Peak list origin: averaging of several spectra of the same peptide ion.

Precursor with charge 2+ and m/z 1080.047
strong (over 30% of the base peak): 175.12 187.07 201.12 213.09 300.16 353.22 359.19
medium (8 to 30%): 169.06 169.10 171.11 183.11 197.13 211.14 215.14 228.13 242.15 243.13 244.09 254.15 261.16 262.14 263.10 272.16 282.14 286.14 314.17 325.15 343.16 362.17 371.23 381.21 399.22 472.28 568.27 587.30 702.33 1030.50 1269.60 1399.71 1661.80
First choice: EGLVVDFIQQTNLDDLPDK
Posterior probability: 99%
Theoretical neutral mass: 2158.0794 Da
Intensity explained: 71%
Cleavages seen: 11 of 18
Residues whose order the peaks leave open: E1-G2, D6-F7, I8-Q10, T11-L13, D18-K19
Fragment annotation:
262.14,y2 +DK
359.19,y3 +P
472.28,y4 +L
587.30,y5 +D
702.33,y6 +D
1030.50,y9 +TNL
1399.71,y12 +IQQ
1661.80,y14 +DF
187.07,b2 +EG
300.16,b3 +L
399.22,b4 +V
1269.60,y11-NH3
169.06,b2-H2O
282.14,b3-H2O
381.21,b4-H2O
272.16,a3
371.23,a4
171.11,internal GL
211.14,internal LP
213.09,internal PD
228.13,internal NL
242.15,internal IQ
261.16,internal FI
263.10,internal DF
314.17,internal VVD
343.16,internal NLD
362.17,internal VDF

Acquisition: This sample is of Escherichia coli origin. Which fragmentation method? HCD.